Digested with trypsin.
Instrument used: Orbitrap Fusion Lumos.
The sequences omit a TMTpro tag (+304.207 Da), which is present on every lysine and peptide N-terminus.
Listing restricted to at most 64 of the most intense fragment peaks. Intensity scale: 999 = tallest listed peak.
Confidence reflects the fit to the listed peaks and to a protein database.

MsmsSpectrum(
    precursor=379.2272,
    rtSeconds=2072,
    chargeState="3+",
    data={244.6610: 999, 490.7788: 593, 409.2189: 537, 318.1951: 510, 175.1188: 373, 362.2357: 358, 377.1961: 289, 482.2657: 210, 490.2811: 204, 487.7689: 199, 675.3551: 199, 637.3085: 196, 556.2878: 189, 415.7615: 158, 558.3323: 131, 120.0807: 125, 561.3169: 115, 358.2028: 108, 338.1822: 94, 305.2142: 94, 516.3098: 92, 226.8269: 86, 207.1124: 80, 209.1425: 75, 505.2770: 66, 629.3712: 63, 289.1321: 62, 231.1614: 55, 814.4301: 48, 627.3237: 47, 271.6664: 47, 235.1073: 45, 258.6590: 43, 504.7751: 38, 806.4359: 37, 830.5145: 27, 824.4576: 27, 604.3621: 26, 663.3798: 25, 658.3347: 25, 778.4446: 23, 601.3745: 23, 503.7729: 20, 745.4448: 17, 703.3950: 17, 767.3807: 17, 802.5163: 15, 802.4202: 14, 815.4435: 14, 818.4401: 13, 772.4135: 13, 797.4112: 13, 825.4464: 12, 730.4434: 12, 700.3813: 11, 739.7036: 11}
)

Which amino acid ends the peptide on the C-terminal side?
Arginine, symbol R.

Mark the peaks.
| m/z | ion |
|---|---|
| 175.1188 | y1 |
| 377.1961 | y3 |
| 490.2811 | y4 |
| 561.3169 | y5 |
| 675.3551 | y6 |
| 338.1822 | y6++ |
| 231.1614 | b1++ |
| 830.5145 | b5 |
| 415.7615 | b5++ |
| 289.1321 | y2-NH3 |
| 658.3347 | y6-NH3 |
| 558.3323 | b2-NH3 |
| 629.3712 | b3-NH3 |
| 802.5163 | a5 |
| 305.2142 | cleaved tag |

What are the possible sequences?
1. RNALAMR	0.99

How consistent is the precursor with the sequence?
Using the theoretical m/z of 379.2278, one obtains an error of -1.6 ppm.

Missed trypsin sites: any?
Missed cleavage count: 1; located after R1.

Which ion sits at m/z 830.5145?
m/z 830.5145 is labelled b5, which refers to the first 5 residues (RNALA), charge 1+.